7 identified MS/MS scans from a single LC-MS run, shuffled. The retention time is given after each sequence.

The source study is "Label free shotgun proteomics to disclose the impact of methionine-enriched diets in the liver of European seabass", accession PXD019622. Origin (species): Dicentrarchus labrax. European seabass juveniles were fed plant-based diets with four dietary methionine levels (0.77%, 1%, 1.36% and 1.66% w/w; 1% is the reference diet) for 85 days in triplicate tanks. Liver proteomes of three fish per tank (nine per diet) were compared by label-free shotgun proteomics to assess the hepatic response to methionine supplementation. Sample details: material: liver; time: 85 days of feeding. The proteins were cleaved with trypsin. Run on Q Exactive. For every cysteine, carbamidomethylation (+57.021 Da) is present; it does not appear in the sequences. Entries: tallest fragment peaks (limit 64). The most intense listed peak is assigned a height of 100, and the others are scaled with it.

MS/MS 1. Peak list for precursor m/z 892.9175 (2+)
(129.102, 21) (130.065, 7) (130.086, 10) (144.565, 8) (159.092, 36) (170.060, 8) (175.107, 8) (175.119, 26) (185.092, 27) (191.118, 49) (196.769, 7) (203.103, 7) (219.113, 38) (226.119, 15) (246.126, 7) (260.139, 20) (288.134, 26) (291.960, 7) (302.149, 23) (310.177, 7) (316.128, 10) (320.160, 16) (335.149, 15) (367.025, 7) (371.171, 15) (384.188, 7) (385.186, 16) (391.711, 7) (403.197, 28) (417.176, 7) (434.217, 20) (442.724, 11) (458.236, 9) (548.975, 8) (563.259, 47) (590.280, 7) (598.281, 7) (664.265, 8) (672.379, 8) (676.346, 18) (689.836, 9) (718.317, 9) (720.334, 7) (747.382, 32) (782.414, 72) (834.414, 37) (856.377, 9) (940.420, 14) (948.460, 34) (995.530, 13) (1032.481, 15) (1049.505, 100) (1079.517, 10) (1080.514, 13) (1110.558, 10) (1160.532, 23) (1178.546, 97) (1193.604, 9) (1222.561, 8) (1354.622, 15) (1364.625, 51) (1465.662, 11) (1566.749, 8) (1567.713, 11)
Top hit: AFTTWETNSAIEVCR
Assignment confidence: very strong
Annotation:
(129.102, 21)(unassigned) (130.065, 7)(unassigned) (130.086, 10)(unassigned) (144.565, 8)(unassigned) (159.092, 36)(imm W) (170.060, 8)(unassigned) (175.107, 8)(int TT-CO) (175.119, 26)(y1) (185.092, 27)(int TT-H2O) (191.118, 49)(a2) (196.769, 7)(unassigned) (203.103, 7)(int TT) (219.113, 38)(b2) (226.119, 15)(unassigned) (246.126, 7)(unassigned) (260.139, 20)(int TW-CO) (288.134, 26)(int TW) (291.960, 7)(unassigned) (302.149, 23)(b3-H2O) (310.177, 7)(unassigned) (316.128, 10)(int WE) (320.160, 16)(b3) (335.149, 15)(y2) (367.025, 7)(unassigned) (371.171, 15)(unassigned) (384.188, 7)(unassigned) (385.186, 16)(unassigned) (391.711, 7)(unassigned) (403.197, 28)(b4-H2O) (417.176, 7)(int TWE) (434.217, 20)(y3) (442.724, 11)(unassigned) (458.236, 9)(unassigned) (548.975, 8)(unassigned) (563.259, 47)(y4) (590.280, 7)(unassigned) (598.281, 7)(unassigned) (664.265, 8)(unassigned) (672.379, 8)(unassigned) (676.346, 18)(y5) (689.836, 9)(unassigned) (718.317, 9)(b6-H2O) (720.334, 7)(unassigned) (747.382, 32)(y6) (782.414, 72)(unassigned) (834.414, 37)(y7) (856.377, 9)(unassigned) (940.420, 14)(unassigned) (948.460, 34)(y8) (995.530, 13)(unassigned) (1032.481, 15)(y9-NH3) (1049.505, 100)(y9) (1079.517, 10)(unassigned) (1080.514, 13)(unassigned) (1110.558, 10)(unassigned) (1160.532, 23)(y10-H2O) (1178.546, 97)(y10) (1193.604, 9)(unassigned) (1222.561, 8)(b11) (1354.622, 15)(unassigned) (1364.625, 51)(y11) (1465.662, 11)(y12) (1566.749, 8)(unassigned) (1567.713, 11)(unassigned)
Looks chimeric with: EKPQEADGIDSVVVVDNVPQVGPER/3 at m/z 892.79, with y4 (458.236), y7 (782.414), y9 (995.530), y10 (1110.558)
Eluted at 90.5 min

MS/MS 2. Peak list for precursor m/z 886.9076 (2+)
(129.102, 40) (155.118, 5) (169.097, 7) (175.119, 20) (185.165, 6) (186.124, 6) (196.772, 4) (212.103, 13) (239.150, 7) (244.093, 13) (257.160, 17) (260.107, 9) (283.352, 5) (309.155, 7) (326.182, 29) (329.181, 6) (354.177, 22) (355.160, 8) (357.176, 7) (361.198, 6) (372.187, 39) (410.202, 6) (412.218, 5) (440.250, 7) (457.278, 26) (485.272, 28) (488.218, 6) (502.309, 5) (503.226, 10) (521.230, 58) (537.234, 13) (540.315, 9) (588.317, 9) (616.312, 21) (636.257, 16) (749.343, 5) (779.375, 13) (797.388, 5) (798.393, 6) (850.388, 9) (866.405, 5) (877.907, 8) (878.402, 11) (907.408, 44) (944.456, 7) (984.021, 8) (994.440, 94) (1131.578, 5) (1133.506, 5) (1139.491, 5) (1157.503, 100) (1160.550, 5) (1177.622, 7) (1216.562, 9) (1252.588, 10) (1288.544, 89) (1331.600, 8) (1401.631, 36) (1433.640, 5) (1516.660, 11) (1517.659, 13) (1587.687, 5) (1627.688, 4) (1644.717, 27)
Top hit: KGADIMYSGTIDCWR
Assignment confidence: very strong
Annotation:
(129.102, 40)(unassigned) (155.118, 5)(unassigned) (169.097, 7)(b2-NH3) (175.119, 20)(y1) (185.165, 6)(unassigned) (186.124, 6)(b2) (196.772, 4)(unassigned) (212.103, 13)(unassigned) (239.150, 7)(b3-H2O) (244.093, 13)(int GAD) (257.160, 17)(b3) (260.107, 9)(unassigned) (283.352, 5)(unassigned) (309.155, 7)(unassigned) (326.182, 29)(unassigned) (329.181, 6)(unassigned) (354.177, 22)(b4-H2O) (355.160, 8)(b4-NH3) (357.176, 7)(int GADI) (361.198, 6)(y2) (372.187, 39)(b4) (410.202, 6)(unassigned) (412.218, 5)(unassigned) (440.250, 7)(unassigned) (457.278, 26)(a5) (485.272, 28)(b5) (488.218, 6)(unassigned) (502.309, 5)(unassigned) (503.226, 10)(unassigned) (521.230, 58)(y3) (537.234, 13)(unassigned) (540.315, 9)(unassigned) (588.317, 9)(a6) (616.312, 21)(b6) (636.257, 16)(y4) (749.343, 5)(y5) (779.375, 13)(b7) (797.388, 5)(unassigned) (798.393, 6)(unassigned) (850.388, 9)(y6) (866.405, 5)(b8) (877.907, 8)(precursor-H2O++) (878.402, 11)(precursor-NH3++) (907.408, 44)(y7) (944.456, 7)(unassigned) (984.021, 8)(unassigned) (994.440, 94)(y8) (1131.578, 5)(unassigned) (1133.506, 5)(unassigned) (1139.491, 5)(y9-H2O) (1157.503, 100)(y9) (1160.550, 5)(unassigned) (1177.622, 7)(unassigned) (1216.562, 9)(unassigned) (1252.588, 10)(b12) (1288.544, 89)(y10) (1331.600, 8)(unassigned) (1401.631, 36)(y11) (1433.640, 5)(unassigned) (1516.660, 11)(y12) (1517.659, 13)(y12 isotope) (1587.687, 5)(y13) (1627.688, 4)(y14-NH3) (1644.717, 27)(y14)
Eluted at 78.8 min

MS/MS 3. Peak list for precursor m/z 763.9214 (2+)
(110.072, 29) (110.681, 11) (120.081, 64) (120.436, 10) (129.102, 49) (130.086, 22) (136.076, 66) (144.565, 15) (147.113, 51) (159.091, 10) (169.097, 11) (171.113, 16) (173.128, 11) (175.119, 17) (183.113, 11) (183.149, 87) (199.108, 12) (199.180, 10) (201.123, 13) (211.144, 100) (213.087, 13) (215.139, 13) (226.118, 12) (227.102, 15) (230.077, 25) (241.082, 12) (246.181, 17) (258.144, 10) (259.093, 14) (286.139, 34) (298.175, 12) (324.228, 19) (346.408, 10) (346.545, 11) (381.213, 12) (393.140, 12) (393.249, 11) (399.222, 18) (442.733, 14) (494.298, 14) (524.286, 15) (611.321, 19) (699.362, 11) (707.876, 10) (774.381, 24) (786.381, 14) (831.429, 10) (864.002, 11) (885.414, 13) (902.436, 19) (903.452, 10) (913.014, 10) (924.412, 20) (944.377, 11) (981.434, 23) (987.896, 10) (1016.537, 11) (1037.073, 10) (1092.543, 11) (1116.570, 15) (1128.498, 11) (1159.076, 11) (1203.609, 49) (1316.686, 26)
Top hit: LPLSTIQYSFMVK
Assignment confidence: very strong
Annotation:
(110.072, 29)(unassigned) (110.681, 11)(unassigned) (120.081, 64)(imm F) (120.436, 10)(unassigned) (129.102, 49)(y1-H2O) (130.086, 22)(y1-NH3) (136.076, 66)(imm Y) (144.565, 15)(unassigned) (147.113, 51)(y1) (159.091, 10)(unassigned) (169.097, 11)(unassigned) (171.113, 16)(unassigned) (173.128, 11)(int LS-CO) (175.119, 17)(unassigned) (183.113, 11)(int LS-H2O) (183.149, 87)(a2) (199.108, 12)(unassigned) (199.180, 10)(unassigned) (201.123, 13)(int LS) (211.144, 100)(b2) (213.087, 13)(unassigned) (215.139, 13)(int TI) (226.118, 12)(unassigned) (227.102, 15)(unassigned) (230.077, 25)(unassigned) (241.082, 12)(unassigned) (246.181, 17)(y2) (258.144, 10)(unassigned) (259.093, 14)(unassigned) (286.139, 34)(unassigned) (298.175, 12)(int PLS) (324.228, 19)(b3) (346.408, 10)(unassigned) (346.545, 11)(unassigned) (381.213, 12)(unassigned) (393.140, 12)(unassigned) (393.249, 11)(b4-H2O) (399.222, 18)(int PLST) (442.733, 14)(unassigned) (494.298, 14)(b5-H2O) (524.286, 15)(y4) (611.321, 19)(y5) (699.362, 11)(unassigned) (707.876, 10)(unassigned) (774.381, 24)(y6) (786.381, 14)(unassigned) (831.429, 10)(unassigned) (864.002, 11)(unassigned) (885.414, 13)(y7-NH3) (902.436, 19)(y7) (903.452, 10)(unassigned) (913.014, 10)(unassigned) (924.412, 20)(unassigned) (944.377, 11)(unassigned) (981.434, 23)(unassigned) (987.896, 10)(unassigned) (1016.537, 11)(unassigned) (1037.073, 10)(unassigned) (1092.543, 11)(unassigned) (1116.570, 15)(y9) (1128.498, 11)(unassigned) (1159.076, 11)(unassigned) (1203.609, 49)(y10) (1316.686, 26)(y11)
Eluted at 118.6 min

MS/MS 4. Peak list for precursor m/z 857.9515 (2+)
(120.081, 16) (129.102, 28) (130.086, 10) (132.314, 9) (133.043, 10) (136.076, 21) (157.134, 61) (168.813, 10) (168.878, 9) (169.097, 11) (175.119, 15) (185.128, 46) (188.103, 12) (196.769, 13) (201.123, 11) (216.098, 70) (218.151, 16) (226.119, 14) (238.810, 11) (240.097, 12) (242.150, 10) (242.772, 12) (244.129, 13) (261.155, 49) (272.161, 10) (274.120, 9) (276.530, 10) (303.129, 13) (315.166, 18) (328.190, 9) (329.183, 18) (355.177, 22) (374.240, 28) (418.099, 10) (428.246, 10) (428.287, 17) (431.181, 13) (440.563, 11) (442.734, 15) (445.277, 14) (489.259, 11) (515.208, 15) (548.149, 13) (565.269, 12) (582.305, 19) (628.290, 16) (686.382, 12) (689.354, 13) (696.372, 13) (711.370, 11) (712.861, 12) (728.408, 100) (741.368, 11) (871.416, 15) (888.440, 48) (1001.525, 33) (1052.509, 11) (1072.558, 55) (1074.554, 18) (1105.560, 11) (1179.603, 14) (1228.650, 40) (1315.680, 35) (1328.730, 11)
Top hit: AISQSGVALCPWAINK
Assignment confidence: very strong
Annotation:
(120.081, 16)(unassigned) (129.102, 28)(y1-H2O) (130.086, 10)(y1-NH3) (132.314, 9)(unassigned) (133.043, 10)(imm C(cam)) (136.076, 21)(unassigned) (157.134, 61)(a2) (168.813, 10)(unassigned) (168.878, 9)(unassigned) (169.097, 11)(unassigned) (175.119, 15)(unassigned) (185.128, 46)(b2) (188.103, 12)(int SQ-CO) (196.769, 13)(unassigned) (201.123, 11)(int IS) (216.098, 70)(int SQ) (218.151, 16)(unassigned) (226.119, 14)(unassigned) (238.810, 11)(unassigned) (240.097, 12)(unassigned) (242.150, 10)(unassigned) (242.772, 12)(unassigned) (244.129, 13)(y2-NH3) (261.155, 49)(y2) (272.161, 10)(b3) (274.120, 9)(int LC) (276.530, 10)(unassigned) (303.129, 13)(int SQS) (315.166, 18)(int SGVA) (328.190, 9)(unassigned) (329.183, 18)(int ISQ) (355.177, 22)(int PWA) (374.240, 28)(y3) (418.099, 10)(unassigned) (428.246, 10)(y4-NH3) (428.287, 17)(unassigned) (431.181, 13)(unassigned) (440.563, 11)(unassigned) (442.734, 15)(unassigned) (445.277, 14)(y4) (489.259, 11)(unassigned) (515.208, 15)(int CPWA) (548.149, 13)(unassigned) (565.269, 12)(unassigned) (582.305, 19)(int PWAIN) (628.290, 16)(unassigned) (686.382, 12)(unassigned) (689.354, 13)(unassigned) (696.372, 13)(b8-H2O) (711.370, 11)(unassigned) (712.861, 12)(unassigned) (728.408, 100)(y6) (741.368, 11)(unassigned) (871.416, 15)(y7-NH3) (888.440, 48)(y7) (1001.525, 33)(y8) (1052.509, 11)(unassigned) (1072.558, 55)(y9) (1074.554, 18)(unassigned) (1105.560, 11)(unassigned) (1179.603, 14)(unassigned) (1228.650, 40)(y11) (1315.680, 35)(y12) (1328.730, 11)(unassigned)
Eluted at 95.3 min

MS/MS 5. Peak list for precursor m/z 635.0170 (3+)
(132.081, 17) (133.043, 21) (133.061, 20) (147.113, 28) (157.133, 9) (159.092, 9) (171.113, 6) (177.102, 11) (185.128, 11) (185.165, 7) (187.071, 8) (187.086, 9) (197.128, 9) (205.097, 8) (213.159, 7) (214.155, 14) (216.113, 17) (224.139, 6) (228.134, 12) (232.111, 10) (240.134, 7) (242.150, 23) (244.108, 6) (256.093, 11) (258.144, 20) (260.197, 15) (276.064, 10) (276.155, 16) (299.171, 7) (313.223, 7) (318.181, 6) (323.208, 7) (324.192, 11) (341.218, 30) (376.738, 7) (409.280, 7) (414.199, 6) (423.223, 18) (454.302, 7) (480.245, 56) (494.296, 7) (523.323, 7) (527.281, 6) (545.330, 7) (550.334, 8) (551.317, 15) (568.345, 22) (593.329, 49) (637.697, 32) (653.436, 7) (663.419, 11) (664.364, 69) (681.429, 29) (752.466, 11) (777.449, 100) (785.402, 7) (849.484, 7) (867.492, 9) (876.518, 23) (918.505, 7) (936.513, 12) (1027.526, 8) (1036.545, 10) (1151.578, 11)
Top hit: QLVLGGLADCVLALGFEK
Assignment confidence: very strong
Annotation:
(132.081, 17)(unassigned) (133.043, 21)(imm C(cam)) (133.061, 20)(unassigned) (147.113, 28)(y1) (157.133, 9)(int LA-CO) (159.092, 9)(unassigned) (171.113, 6)(int LG) (177.102, 11)(int GF-CO) (185.128, 11)(int LA) (185.165, 7)(int LV-CO) (187.071, 8)(int AD) (187.086, 9)(unassigned) (197.128, 9)(unassigned) (205.097, 8)(int GF) (213.159, 7)(int LV) (214.155, 14)(a2) (216.113, 17)(unassigned) (224.139, 6)(b2-H2O) (228.134, 12)(int LGG) (232.111, 10)(y4-NH3++) (240.134, 7)(unassigned) (242.150, 23)(b2) (244.108, 6)(unassigned) (256.093, 11)(unassigned) (258.144, 20)(y2-H2O) (260.197, 15)(unassigned) (276.064, 10)(int DC) (276.155, 16)(y2) (299.171, 7)(int GGLA) (313.223, 7)(a3) (318.181, 6)(int LGF) (323.208, 7)(b3-H2O) (324.192, 11)(b3-NH3) (341.218, 30)(b3) (376.738, 7)(unassigned) (409.280, 7)(unassigned) (414.199, 6)(unassigned) (423.223, 18)(y3) (454.302, 7)(b4) (480.245, 56)(y4) (494.296, 7)(b5-NH3) (523.323, 7)(unassigned) (527.281, 6)(unassigned) (545.330, 7)(unassigned) (550.334, 8)(b6-H2O) (551.317, 15)(b6-NH3) (568.345, 22)(b6) (593.329, 49)(y5) (637.697, 32)(unassigned) (653.436, 7)(a7) (663.419, 11)(b7-H2O) (664.364, 69)(y6) (681.429, 29)(b7) (752.466, 11)(b8) (777.449, 100)(y7) (785.402, 7)(unassigned) (849.484, 7)(b9-H2O) (867.492, 9)(b9) (876.518, 23)(y8) (918.505, 7)(unassigned) (936.513, 12)(unassigned) (1027.526, 8)(b10) (1036.545, 10)(y9) (1151.578, 11)(y10)
Eluted at 146.8 min

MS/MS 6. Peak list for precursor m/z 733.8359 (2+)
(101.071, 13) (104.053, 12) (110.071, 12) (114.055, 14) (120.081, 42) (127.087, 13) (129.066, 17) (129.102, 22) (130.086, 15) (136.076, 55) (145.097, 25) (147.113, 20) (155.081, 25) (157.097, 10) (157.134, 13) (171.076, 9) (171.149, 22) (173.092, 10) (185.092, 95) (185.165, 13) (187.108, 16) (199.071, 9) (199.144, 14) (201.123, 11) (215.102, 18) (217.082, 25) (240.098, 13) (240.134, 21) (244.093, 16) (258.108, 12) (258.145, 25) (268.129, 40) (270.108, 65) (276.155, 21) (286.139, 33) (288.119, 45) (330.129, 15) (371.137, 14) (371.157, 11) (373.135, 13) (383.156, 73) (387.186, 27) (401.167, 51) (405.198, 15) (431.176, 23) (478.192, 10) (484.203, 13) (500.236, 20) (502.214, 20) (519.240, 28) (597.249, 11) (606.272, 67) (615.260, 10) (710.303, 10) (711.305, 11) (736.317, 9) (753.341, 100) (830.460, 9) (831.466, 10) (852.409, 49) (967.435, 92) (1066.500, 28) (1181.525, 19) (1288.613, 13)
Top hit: [Acetyl]-AATDVDVFSNEEK
Assignment confidence: very strong
Annotation:
(101.071, 13)(unassigned) (104.053, 12)(unassigned) (110.071, 12)(unassigned) (114.055, 14)(b1) (120.081, 42)(imm F) (127.087, 13)(unassigned) (129.066, 17)(unassigned) (129.102, 22)(y1-H2O) (130.086, 15)(y1-NH3) (136.076, 55)(unassigned) (145.097, 25)(int AT-CO) (147.113, 20)(y1) (155.081, 25)(int AT-H2O) (157.097, 10)(a2) (157.134, 13)(unassigned) (171.076, 9)(unassigned) (171.149, 22)(unassigned) (173.092, 10)(int AT) (185.092, 95)(b2) (185.165, 13)(unassigned) (187.108, 16)(int DV-CO) (199.071, 9)(int TD-H2O) (199.144, 14)(unassigned) (201.123, 11)(unassigned) (215.102, 18)(int DV) (217.082, 25)(int TD) (240.098, 13)(unassigned) (240.134, 21)(unassigned) (244.093, 16)(int NE) (258.108, 12)(unassigned) (258.145, 25)(a3) (268.129, 40)(b3-H2O) (270.108, 65)(int ATD-H2O) (276.155, 21)(y2) (286.139, 33)(b3) (288.119, 45)(int ATD) (330.129, 15)(int DVD) (371.137, 14)(unassigned) (371.157, 11)(unassigned) (373.135, 13)(int NEE) (383.156, 73)(b4-H2O) (387.186, 27)(y3-H2O) (401.167, 51)(b4) (405.198, 15)(y3) (431.176, 23)(int TDVD) (478.192, 10)(int FSNE) (484.203, 13)(unassigned) (500.236, 20)(b5) (502.214, 20)(y4-NH3) (519.240, 28)(y4) (597.249, 11)(b6-H2O) (606.272, 67)(y5) (615.260, 10)(b6) (710.303, 10)(unassigned) (711.305, 11)(unassigned) (736.317, 9)(y6-NH3) (753.341, 100)(y6) (830.460, 9)(unassigned) (831.466, 10)(unassigned) (852.409, 49)(y7) (967.435, 92)(y8) (1066.500, 28)(y9) (1181.525, 19)(y10) (1288.613, 13)(unassigned)
Eluted at 98.7 min

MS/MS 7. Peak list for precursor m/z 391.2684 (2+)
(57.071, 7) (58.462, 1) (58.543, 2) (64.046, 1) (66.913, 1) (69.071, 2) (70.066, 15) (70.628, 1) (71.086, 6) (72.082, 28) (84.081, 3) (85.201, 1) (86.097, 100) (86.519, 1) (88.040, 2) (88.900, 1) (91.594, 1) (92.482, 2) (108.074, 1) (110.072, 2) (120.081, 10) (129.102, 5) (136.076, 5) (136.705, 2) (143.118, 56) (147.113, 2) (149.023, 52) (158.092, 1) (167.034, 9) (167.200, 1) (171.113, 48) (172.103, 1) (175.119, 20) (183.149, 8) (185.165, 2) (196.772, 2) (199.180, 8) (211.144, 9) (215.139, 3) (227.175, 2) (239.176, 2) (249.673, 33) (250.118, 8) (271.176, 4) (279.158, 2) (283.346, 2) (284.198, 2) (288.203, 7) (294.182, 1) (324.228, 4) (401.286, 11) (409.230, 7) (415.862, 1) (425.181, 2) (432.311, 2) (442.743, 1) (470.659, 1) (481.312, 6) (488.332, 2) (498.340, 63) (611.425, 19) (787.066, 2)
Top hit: AVLPLIR
Assignment confidence: strong
Annotation:
(57.071, 7)(unassigned) (58.462, 1)(unassigned) (58.543, 2)(unassigned) (64.046, 1)(unassigned) (66.913, 1)(unassigned) (69.071, 2)(unassigned) (70.066, 15)(imm P) (70.628, 1)(unassigned) (71.086, 6)(unassigned) (72.082, 28)(imm V) (84.081, 3)(unassigned) (85.201, 1)(unassigned) (86.097, 100)(imm L/I) (86.519, 1)(unassigned) (88.040, 2)(unassigned) (88.900, 1)(unassigned) (91.594, 1)(unassigned) (92.482, 2)(unassigned) (108.074, 1)(unassigned) (110.072, 2)(unassigned) (120.081, 10)(unassigned) (129.102, 5)(unassigned) (136.076, 5)(unassigned) (136.705, 2)(unassigned) (143.118, 56)(a2) (147.113, 2)(unassigned) (149.023, 52)(unassigned) (158.092, 1)(y1-NH3) (167.034, 9)(unassigned) (167.200, 1)(unassigned) (171.113, 48)(b2) (172.103, 1)(unassigned) (175.119, 20)(y1) (183.149, 8)(int LP-CO) (185.165, 2)(unassigned) (196.772, 2)(unassigned) (199.180, 8)(int LI-CO) (211.144, 9)(int LP) (215.139, 3)(unassigned) (227.175, 2)(int LI) (239.176, 2)(unassigned) (249.673, 33)(y4++) (250.118, 8)(unassigned) (271.176, 4)(y2-NH3) (279.158, 2)(unassigned) (283.346, 2)(unassigned) (284.198, 2)(b3) (288.203, 7)(y2) (294.182, 1)(unassigned) (324.228, 4)(int LPL) (401.286, 11)(y3) (409.230, 7)(unassigned) (415.862, 1)(unassigned) (425.181, 2)(unassigned) (432.311, 2)(unassigned) (442.743, 1)(unassigned) (470.659, 1)(unassigned) (481.312, 6)(y4-NH3) (488.332, 2)(unassigned) (498.340, 63)(y4) (611.425, 19)(y5) (787.066, 2)(unassigned)
Eluted at 73.8 min